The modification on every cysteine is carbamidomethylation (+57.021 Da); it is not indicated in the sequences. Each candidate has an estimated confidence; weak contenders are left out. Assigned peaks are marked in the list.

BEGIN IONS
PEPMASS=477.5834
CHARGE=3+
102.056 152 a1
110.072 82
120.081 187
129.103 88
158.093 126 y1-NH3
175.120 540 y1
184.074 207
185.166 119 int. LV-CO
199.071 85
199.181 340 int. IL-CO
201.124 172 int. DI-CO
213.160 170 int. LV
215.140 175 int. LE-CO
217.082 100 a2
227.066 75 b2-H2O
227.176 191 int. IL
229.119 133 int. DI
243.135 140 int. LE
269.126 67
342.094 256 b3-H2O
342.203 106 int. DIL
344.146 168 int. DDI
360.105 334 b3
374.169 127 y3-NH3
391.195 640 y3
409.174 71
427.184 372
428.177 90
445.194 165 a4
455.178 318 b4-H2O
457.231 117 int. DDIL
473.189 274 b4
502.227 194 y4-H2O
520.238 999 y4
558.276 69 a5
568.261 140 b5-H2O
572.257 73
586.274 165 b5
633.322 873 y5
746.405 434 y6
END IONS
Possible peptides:
* EDDILVLLESER - near certain
PTMs: none
Molecular formula: C61H103N15O24
Theoretical neutral mass: 1429.7300 Da
Precursor error: -1.2 ppm
Backbone bonds with an ion: 8 of 11
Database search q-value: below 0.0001
Protein match: Small ribosomal subunit protein eS28 (rps-28, Q7S6W5)
Species: Neurospora crassa
Measured neutral mass: 1429.728 Da
Residues whose order the peaks leave open: E1-D3, S10-E11

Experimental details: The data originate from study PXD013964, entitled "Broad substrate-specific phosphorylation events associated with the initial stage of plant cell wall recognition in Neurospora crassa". The sample was obtained from Neurospora crassa. Sample conditions: strain: FGSC 2489; genotype: wild type; medium: Vogel's salts, pre-grown on 2% sucrose; treatment: cellobiose; dose: 0.5%; time: 2 minute. Proteins were cut into peptides with trypsin. Spectra were acquired on Q Exactive.